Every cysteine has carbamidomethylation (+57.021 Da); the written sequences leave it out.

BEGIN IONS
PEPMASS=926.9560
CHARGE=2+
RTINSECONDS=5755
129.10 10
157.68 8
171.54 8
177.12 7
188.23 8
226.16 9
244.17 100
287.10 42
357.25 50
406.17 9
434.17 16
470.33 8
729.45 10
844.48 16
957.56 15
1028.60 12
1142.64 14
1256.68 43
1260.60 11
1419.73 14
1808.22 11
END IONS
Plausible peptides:
#1 DGNFYNNALDSTAILPK (99%)
Modifications: none
Formula: C82H125N21O28
Calculated monoisotopic mass: 1851.9003 Da
Mass error: -1.5 ppm
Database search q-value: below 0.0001
Species: Bacillus subtilis
Residues the ladder does not order: D1-N3, S11-A13, P16-K17
Peak assignments: 129.10 -> y(1)-H2O, 226.16 -> y(2)-H2O, 244.17 -> y(2), 287.10 -> b(3), 357.25 -> y(3), 406.17 -> a(4), 434.17 -> b(4), 470.33 -> y(4), 729.45 -> y(7), 844.48 -> y(8), 957.56 -> y(9), 1028.60 -> y(10), 1142.64 -> y(11), 1256.68 -> y(12)

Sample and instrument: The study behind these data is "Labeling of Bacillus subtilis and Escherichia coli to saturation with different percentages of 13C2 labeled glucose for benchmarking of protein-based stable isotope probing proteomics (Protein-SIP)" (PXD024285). Species in the dataset: Escherichia coli and Bacillus subtilis subsp. subtilis 6051-HGW. Conditions of this sample: strain: ATCC 6051; material: cells; medium: Bacillus minimal medium with glucose; treatment: glucose-2-13C labeling; dose: 0% 13C2 glucose (natural abundance). The proteins had been digested by trypsin. Spectra were recorded on Q Exactive Plus using HCD fragmentation.